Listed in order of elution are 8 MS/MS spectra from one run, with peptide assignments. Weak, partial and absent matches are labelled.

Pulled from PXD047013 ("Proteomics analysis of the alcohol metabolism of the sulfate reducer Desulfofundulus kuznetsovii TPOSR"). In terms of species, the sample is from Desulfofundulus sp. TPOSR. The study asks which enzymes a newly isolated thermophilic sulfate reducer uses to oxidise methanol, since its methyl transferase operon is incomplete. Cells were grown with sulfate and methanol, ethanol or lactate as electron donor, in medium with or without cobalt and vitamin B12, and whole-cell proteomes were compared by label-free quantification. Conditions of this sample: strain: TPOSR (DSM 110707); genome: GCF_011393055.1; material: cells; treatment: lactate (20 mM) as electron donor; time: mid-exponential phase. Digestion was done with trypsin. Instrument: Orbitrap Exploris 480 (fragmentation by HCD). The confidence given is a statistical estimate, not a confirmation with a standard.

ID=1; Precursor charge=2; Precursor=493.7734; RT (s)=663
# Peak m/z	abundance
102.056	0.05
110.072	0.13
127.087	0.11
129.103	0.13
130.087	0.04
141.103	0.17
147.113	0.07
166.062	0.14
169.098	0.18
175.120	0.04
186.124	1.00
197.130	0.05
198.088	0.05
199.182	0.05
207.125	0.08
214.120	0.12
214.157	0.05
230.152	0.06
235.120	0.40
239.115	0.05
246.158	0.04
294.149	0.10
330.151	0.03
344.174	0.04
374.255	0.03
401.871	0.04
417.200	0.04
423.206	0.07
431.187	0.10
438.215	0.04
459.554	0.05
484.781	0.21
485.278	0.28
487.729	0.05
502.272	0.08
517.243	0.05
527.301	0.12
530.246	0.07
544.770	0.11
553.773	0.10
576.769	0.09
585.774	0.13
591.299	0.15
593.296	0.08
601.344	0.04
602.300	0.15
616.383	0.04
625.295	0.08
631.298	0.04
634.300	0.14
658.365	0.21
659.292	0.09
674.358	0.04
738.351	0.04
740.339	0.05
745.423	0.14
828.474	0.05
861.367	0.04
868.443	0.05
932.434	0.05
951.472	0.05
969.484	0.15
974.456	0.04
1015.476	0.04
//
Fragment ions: 175.120 -> y(1)+ +R, 246.158 -> y(2)+ +A, 502.272 -> y(4)+ +QQ, 601.344 -> y(5)+ +V, 658.365 -> y(6)+ +G, 828.474 -> y(8)+ +GL, 485.278 -> b(6)+, 198.088 -> b(3)-H2O+
Peptide: ASGLGVQQAR [85%]
Elemental formula: C40H71N15O14 | Calculated mass: 985.5305 Da | Protein: Flagellar basal-body rod protein FlgG (SAMN02745219_01564, A0A1M6FVE1) | Neutral mass: 985.532 Da

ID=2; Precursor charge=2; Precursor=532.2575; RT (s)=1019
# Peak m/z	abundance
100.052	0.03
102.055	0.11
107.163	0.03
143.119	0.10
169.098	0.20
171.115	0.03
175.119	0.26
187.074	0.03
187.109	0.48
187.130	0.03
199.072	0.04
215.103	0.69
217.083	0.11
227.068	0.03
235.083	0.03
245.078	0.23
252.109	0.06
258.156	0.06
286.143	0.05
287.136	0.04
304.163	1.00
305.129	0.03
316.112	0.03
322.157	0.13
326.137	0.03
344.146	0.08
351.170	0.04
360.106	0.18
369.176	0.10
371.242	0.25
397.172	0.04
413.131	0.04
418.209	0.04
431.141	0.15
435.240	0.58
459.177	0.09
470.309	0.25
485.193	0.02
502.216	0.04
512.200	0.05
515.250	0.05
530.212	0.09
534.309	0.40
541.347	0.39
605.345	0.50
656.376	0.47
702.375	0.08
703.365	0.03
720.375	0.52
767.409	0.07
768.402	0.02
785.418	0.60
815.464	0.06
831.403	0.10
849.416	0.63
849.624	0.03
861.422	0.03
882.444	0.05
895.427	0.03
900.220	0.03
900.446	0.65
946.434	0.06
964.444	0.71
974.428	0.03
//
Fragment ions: -
Peptide: unassigned
Neutral mass: 1062.500 Da

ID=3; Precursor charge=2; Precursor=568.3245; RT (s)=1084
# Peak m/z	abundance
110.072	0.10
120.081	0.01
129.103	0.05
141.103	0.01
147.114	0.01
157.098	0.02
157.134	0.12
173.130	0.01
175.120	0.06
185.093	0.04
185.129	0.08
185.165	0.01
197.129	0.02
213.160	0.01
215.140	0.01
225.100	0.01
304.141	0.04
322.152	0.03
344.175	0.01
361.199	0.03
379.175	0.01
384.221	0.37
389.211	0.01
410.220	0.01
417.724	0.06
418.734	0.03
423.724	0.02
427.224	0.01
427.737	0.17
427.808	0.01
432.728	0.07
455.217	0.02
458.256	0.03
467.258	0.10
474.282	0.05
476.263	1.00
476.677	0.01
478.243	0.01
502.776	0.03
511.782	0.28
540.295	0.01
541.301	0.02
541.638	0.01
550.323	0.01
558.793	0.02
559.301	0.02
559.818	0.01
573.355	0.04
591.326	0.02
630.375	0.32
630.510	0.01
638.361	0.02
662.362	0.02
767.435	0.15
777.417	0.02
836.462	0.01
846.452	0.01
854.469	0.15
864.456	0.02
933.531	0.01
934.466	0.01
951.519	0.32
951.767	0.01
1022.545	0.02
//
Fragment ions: 175.120 -> y(1)+ +R, 361.199 -> y(2)+ +W, 474.282 -> y(3)+ +I, 573.355 -> y(4)+ +V, 630.375 -> y(5)+ +G, 767.435 -> y(6)+ +H, 384.221 -> y(6)++, 854.469 -> y(7)+ +S, 427.737 -> y(7)++, 951.519 -> y(8)+ +P, 476.263 -> y(8)++, 511.782 -> y(9)++ +A, 185.129 -> b(2)+ +IA, 662.362 -> b(7)+, 344.175 -> y(2)-NH3+, 836.462 -> y(7)-H2O+, 418.734 -> y(7)-H2O++, 467.258 -> y(8)-H2O++, 502.776 -> y(9)-H2O++, 157.134 -> a(2)+, 129.103 -> int(GV-CO), 157.098 -> int(GV), 185.093 -> int(PS), 185.165 -> int(VI-CO), 213.160 -> int(VI), 225.100 -> int(SH), 304.141 -> int(PSH-H2O), 322.152 -> int(PSH), 379.175 -> int(PSHG), 478.243 -> int(PSHGV), 591.326 -> int(PSHGVI), 110.072 -> imm. H
Peptide: IAPSHGVIWR [99%]
Elemental formula: C53H82N16O12 | Calculated mass: 1134.6298 Da | Neutral mass: 1134.634 Da

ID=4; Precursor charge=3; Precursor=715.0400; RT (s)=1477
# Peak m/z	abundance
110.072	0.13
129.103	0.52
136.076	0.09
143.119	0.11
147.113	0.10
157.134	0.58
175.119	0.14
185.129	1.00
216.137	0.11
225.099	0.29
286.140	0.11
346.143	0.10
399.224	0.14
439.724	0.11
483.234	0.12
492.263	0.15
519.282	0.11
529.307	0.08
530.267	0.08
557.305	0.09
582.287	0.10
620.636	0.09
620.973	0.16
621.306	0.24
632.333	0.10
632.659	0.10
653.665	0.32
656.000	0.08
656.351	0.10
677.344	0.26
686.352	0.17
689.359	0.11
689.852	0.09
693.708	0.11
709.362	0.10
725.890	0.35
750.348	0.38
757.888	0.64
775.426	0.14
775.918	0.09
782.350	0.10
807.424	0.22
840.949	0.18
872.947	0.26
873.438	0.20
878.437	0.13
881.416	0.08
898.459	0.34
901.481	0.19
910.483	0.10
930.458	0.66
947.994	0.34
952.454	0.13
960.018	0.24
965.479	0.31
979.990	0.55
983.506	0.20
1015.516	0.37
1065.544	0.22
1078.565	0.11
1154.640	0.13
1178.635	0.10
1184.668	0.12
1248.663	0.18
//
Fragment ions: 175.119 -> y(1)+ +R, 185.129 -> b(2)+ +IA, 399.224 -> b(4)+ +VD, 530.267 -> b(5)+ +M, 952.454 -> b(9)+, 1065.544 -> b(10)+ +L, 1178.635 -> b(11)+ +I, 157.134 -> a(2)+, 110.072 -> imm. H
Peptide: IAVDMVHEGLISKEEAIMR with an M+2 precursor [45%]
Neutral mass: 2142.098 Da (M+2 peak)

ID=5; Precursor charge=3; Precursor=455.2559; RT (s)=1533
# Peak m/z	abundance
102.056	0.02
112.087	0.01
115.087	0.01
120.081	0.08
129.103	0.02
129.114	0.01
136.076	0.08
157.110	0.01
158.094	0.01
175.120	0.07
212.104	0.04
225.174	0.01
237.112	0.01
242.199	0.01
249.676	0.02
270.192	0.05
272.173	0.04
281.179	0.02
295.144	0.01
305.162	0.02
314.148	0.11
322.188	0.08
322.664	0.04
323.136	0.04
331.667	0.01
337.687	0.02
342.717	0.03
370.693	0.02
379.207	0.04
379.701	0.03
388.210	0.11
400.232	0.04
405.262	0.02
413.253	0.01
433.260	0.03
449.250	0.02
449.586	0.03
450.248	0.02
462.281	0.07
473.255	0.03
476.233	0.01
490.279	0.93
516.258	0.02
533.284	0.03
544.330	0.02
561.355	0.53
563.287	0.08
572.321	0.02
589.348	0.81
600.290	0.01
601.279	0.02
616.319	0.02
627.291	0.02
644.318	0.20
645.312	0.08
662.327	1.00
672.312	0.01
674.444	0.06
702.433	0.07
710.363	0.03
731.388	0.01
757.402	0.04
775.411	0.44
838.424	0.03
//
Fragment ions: 175.120 -> y(1)+ +R, 322.188 -> y(2)+ +F, 450.248 -> y(3)+ +Q, 533.284 -> y(4)+ +T(-h2o), 662.327 -> y(5)+ +E, 331.667 -> y(5)++, 775.411 -> y(6)+ +L, 388.210 -> y(6)++, 270.192 -> b(2)+ +RI, 433.260 -> b(3)+ +Y, 490.279 -> b(4)+ +G, 589.348 -> b(5)+ +V, 702.433 -> b(6)+ +L, 157.110 -> y(1)-H2O+, 158.094 -> y(1)-NH3+, 305.162 -> y(2)-NH3+, 516.258 -> y(4)-NH3+, 644.318 -> y(5)-H2O+, 322.664 -> y(5)-H2O++, 757.402 -> y(6)-H2O+, 379.207 -> y(6)-H2O++, 379.701 -> y(6)-NH3++, 473.255 -> b(4)-NH3+, 572.321 -> b(5)-NH3+, 342.717 -> b(6)-H2O++, 129.114 -> a(1)+, 242.199 -> a(2)+, 405.262 -> a(3)+, 462.281 -> a(4)+, 561.355 -> a(5)+, 449.250 -> precursor-H2O+++, 212.104 -> int(T(-h2o)Q), 102.056 -> imm. E, 112.087 -> imm. R-NH3, 120.081 -> imm. F, 136.076 -> imm. Y
Peptide: RIYGVLET(-h2o)QFR [90%]
Elemental formula: C63H98N18O16 | Calculated mass: 1362.7408 Da | Protein: Small ribosomal subunit protein uS4 (rpsD, A0A1M6GAD1) | Neutral mass: 1362.746 Da

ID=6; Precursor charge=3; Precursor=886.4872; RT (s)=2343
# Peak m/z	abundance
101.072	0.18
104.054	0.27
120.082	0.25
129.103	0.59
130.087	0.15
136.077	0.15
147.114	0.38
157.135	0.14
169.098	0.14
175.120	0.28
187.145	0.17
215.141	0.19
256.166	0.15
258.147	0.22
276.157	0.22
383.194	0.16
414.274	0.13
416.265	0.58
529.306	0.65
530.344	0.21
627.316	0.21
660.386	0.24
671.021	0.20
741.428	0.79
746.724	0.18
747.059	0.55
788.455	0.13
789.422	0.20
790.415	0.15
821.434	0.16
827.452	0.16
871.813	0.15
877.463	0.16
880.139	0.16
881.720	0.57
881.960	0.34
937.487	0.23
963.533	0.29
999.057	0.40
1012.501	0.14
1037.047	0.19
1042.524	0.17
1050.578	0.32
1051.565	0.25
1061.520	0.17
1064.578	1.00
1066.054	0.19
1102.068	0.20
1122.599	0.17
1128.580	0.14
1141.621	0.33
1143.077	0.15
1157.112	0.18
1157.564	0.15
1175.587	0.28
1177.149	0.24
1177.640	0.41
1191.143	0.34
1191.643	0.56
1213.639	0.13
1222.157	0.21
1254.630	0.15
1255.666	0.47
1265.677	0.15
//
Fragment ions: 147.114 -> y(1)+ +K, 276.157 -> y(2)+ +E, 529.306 -> y(5)+ +PGV, 1175.587 -> y(11)+, 937.487 -> y(17)++, 215.141 -> b(2)+ +TI, 741.428 -> b(14)++, 963.533 -> b(18)++, 999.057 -> b(19)++ +A, 1064.578 -> b(20)++ +M, 1141.621 -> b(22)++ +PG, 1191.143 -> b(23)++ +V, 1255.666 -> b(24)++ +E, 129.103 -> y(1)-H2O+, 130.087 -> y(1)-NH3+, 258.147 -> y(2)-H2O+, 1157.564 -> y(11)-H2O+, 187.145 -> a(2)+, 880.139 -> precursor-H2O+++, 383.194 -> int(PGVE), 104.054 -> imm. M, 1191.643 -> b(23)++ 13C
Peptide: TIIGIIGDRTRLGDMALEAMPGVEK with an M+1 precursor [90%]
Elemental formula: C114H198N32O36S2 | Calculated mass: 2655.4088 Da | Protein: 3-deoxy-D-arabinoheptulosonate-7-phosphate synthase (SAMN02745219_02016, A0A1M6HH23) | Neutral mass: 2656.440 Da (M+1 peak)

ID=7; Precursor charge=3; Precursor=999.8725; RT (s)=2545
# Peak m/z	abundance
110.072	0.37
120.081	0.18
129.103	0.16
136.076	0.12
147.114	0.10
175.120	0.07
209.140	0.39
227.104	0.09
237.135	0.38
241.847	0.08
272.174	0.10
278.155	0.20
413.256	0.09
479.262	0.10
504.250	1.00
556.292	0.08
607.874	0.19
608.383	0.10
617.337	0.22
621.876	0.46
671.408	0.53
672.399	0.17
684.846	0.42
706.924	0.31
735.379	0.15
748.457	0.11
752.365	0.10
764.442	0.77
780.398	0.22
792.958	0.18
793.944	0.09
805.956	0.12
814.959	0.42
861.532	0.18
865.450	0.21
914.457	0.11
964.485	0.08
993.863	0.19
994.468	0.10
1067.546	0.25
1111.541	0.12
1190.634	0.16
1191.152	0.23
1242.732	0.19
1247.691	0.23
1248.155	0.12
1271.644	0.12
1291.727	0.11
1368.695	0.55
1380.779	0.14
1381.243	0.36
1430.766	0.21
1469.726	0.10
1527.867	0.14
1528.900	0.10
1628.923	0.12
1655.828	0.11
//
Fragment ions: 147.114 -> y(1)+ +K, 278.155 -> y(2)+ +M, 504.250 -> y(4)+ +PE, 617.337 -> y(5)+ +L, 780.398 -> y(6)+ +Y, 1067.546 -> y(9)+ +SSL, 1271.644 -> y(11)+ +GF, 1368.695 -> y(12)+ +P, 684.846 -> y(12)++, 1469.726 -> y(13)+ +T, 735.379 -> y(13)++, 1655.828 -> y(15)+ +AD, 237.135 -> b(2)+ +HV, 479.262 -> b(4)+ +EL, 748.457 -> b(6)+ +LR, 861.532 -> b(7)+ +L, 1242.732 -> b(12)+, 621.876 -> b(12)++, 671.408 -> b(13)++ +V, 706.924 -> b(14)++ +A, 1527.867 -> b(15)+ +D, 764.442 -> b(15)++, 1628.923 -> b(16)+ +T, 814.959 -> b(16)++, 1190.634 -> b(23)++, 129.103 -> y(1)-H2O+, 805.956 -> b(16)-H2O++, 209.140 -> a(2)+, 993.863 -> precursor-NH3+++, 227.104 -> int(PE), 110.072 -> imm. H, 120.081 -> imm. F, 136.076 -> imm. Y
Peptide: HVELLRLPGGGLVADTPGFSSLYLPEMK with an M+1 precursor [99%]
Elemental formula: C137H218N34O39S | Calculated mass: 2995.5841 Da | Protein: Small ribosomal subunit biogenesis GTPase RsgA (rsgA, A0A1M6BNR6) | Neutral mass: 2996.596 Da (M+1 peak)

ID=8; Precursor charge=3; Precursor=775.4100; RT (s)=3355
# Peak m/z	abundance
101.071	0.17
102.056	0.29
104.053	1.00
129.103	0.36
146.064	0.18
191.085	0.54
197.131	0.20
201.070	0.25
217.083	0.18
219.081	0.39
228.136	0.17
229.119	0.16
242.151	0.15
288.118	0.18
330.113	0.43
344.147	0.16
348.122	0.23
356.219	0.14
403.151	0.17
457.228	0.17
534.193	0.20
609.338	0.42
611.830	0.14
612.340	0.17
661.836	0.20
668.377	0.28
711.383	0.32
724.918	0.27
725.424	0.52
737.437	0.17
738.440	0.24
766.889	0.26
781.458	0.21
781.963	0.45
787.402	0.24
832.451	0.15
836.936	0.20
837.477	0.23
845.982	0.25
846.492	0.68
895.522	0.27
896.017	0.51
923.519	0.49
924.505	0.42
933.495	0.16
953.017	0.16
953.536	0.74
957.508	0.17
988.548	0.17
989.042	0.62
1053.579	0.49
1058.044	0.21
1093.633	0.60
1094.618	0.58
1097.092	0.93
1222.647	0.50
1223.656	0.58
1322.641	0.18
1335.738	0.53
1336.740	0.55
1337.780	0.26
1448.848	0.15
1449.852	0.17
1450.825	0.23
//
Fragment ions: 609.338 -> y(5)+, 737.437 -> y(6)+ +K, 923.519 -> y(7)+ +W, 1093.633 -> y(9)+ +GL, 1222.647 -> y(10)+ +E, 611.830 -> y(10)++, 1335.738 -> y(11)+ +L, 668.377 -> y(11)++, 1448.848 -> y(12)+ +L, 724.918 -> y(12)++, 781.458 -> y(13)++ +L, 845.982 -> y(14)++ +E, 895.522 -> y(15)++ +V, 953.017 -> y(16)++ +D, 988.548 -> y(17)++ +A, 219.081 -> b(2)+ +MS, 348.122 -> b(3)+ +E, 534.193 -> b(5)+ +AD, 837.477 -> y(14)-NH3++, 201.070 -> b(2)-H2O+, 330.113 -> b(3)-H2O+, 191.085 -> a(2)+, 288.118 -> int(SEA), 344.147 -> int(DVE), 356.219 -> int(ELL), 457.228 -> int(DVEL), 102.056 -> imm. E, 104.053 -> imm. M, 725.424 -> y(12)++ 13C, 738.440 -> y(6)+ 13C, 781.963 -> y(13)++ 13C, 896.017 -> y(15)++ 13C, 989.042 -> y(17)++ 13C, 1223.656 -> y(10)+ 13C, 1336.740 -> y(11)+ 13C, 1449.852 -> y(12)+ 13C
Peptide: MSEADVELLLEGLWKGTLYR with an M+1 precursor [99%]
Elemental formula: C105H167N25O32S | Calculated mass: 2322.1930 Da | Protein: CRISPR-associated protein, Csh2 family (SAMN02745219_03416, A0A1M6MEL9) | Neutral mass: 2323.208 Da (M+1 peak)